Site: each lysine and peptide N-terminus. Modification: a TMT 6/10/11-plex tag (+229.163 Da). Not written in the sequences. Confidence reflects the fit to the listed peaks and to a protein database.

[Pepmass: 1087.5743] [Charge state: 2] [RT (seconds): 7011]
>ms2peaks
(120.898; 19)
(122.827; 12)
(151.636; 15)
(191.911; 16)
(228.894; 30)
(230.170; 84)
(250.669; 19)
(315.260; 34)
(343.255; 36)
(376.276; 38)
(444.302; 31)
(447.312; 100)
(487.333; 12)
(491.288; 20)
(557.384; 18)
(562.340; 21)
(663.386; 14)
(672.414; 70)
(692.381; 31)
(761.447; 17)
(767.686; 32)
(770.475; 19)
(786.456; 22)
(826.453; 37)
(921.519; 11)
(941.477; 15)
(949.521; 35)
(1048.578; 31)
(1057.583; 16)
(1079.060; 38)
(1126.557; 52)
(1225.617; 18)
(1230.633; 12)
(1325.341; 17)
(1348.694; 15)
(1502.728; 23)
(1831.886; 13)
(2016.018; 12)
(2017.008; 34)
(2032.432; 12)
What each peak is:
y(1) 376.276
y(2) 447.312
y(3) 562.340
y(4) 663.386
y(5) 826.453
y(6) 941.477
y(8) 1126.557
y(9) 1225.617
y(11) 1502.728
y(14) 1831.886
b(1) 343.255
b(2) 444.302
b(3) 557.384
b(4) 672.414
b(5) 786.456
b(6) 949.521
b(7) 1048.578
b(10) 1348.694
a(1) 315.260
a(6) 921.519
p-NH3++ 1079.060
intact tag 230.170
Best candidate: ITLDNYVGQDYTDAK (99%)
Calculated monoisotopic mass: 2173.1309 Da; Error: +1.5 ppm; Share of listed intensity explained: 69%; Bond coverage: 13 of 14; Measured neutral mass: 2173.134 Da; Residues whose order the peaks leave open: G8-Q9

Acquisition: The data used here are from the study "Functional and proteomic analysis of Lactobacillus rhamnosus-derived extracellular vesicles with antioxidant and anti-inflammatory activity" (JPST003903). Biological source: Lacticaseibacillus rhamnosus. Sample details: strain: BS-Pro-8 (KCTC 15876BP); material: bacterial vesicles (extracellular vesicles and cell-derived vesicles, pooled); method: TMT 6-plex, nano-LC C18, Orbitrap Exploris 480; tmt channels: extracellular vesicles and cell-derived vesicles. The peptides result from digestion with trypsin. Fragmentation mode: HCD.